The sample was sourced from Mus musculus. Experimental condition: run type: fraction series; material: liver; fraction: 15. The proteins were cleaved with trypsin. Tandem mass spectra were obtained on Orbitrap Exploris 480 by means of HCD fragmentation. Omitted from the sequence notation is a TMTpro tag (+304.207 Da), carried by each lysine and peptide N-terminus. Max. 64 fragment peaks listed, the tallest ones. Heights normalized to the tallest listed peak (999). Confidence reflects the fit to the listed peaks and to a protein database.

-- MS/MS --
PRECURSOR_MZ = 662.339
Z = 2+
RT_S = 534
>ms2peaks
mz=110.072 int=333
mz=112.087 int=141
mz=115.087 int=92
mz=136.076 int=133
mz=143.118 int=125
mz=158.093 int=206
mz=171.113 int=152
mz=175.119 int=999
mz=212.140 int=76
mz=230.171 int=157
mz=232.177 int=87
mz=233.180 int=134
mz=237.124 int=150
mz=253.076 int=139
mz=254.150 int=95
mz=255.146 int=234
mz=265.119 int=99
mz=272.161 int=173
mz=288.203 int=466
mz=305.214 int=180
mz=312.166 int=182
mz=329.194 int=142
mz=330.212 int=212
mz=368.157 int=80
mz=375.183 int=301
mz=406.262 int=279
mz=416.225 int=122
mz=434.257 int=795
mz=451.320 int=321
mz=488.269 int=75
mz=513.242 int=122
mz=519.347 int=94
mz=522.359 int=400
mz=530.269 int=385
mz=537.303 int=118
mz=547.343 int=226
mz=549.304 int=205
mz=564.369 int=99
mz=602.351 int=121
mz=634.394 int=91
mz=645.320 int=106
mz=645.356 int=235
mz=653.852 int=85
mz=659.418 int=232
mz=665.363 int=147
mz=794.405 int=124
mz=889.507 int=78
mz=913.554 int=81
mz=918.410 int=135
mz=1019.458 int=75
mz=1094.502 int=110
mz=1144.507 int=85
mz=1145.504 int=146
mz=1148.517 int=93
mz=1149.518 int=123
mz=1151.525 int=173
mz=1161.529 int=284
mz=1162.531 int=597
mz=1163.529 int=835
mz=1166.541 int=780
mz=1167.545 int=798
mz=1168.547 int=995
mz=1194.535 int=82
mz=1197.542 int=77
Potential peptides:
  TMQENSGPR, 99%
Calculated monoisotopic mass: 1322.6573 Da; Explained intensity: 23%; Precursor neutral mass: 1322.663 Da
Peak identities: 112.087 (imm(R-NH3)) | 158.093 (y1-NH3+) | 175.119 (y1+) | 255.146 (y2-NH3+) | 305.214 (cleaved tag) | 312.166 (y3-NH3+) | 329.194 (y3+) | 406.262 (b1+) | 416.225 (y4+) | 513.242 (y5-NH3+) | 530.269 (y5+) | 537.303 (b2+) | 665.363 (b3+) | 794.405 (b4+) | 918.410 (y8+)